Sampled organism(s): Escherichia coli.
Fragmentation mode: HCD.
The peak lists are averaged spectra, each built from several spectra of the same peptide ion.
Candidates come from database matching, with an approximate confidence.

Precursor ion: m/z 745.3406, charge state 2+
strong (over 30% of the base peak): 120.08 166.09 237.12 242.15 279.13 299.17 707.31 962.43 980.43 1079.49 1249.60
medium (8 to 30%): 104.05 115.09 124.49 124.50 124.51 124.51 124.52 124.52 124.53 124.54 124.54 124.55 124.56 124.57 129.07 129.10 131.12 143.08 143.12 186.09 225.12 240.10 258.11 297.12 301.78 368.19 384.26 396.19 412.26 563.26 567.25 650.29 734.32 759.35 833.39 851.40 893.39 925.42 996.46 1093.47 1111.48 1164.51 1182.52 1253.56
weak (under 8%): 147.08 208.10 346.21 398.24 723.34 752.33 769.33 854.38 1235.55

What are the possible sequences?
EQGVNSHVEMAAAF
How sure: firm

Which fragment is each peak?
y1: 166.09
imm(F): 120.08
y2: 237.12
y9: 962.43
imm(M): 104.05
b10-H2O: 1093.47
b2-H2O: 240.10
b11-H2O: 1164.51
b11: 1182.52
b2: 258.11
b3-H2O: 297.12
b12: 1253.56
b8: 851.40
b4-H2O: 396.19
b8-H2O: 833.39
b7-H2O: 734.32
b10: 1111.48
b12-H2O: 1235.55
b7: 752.33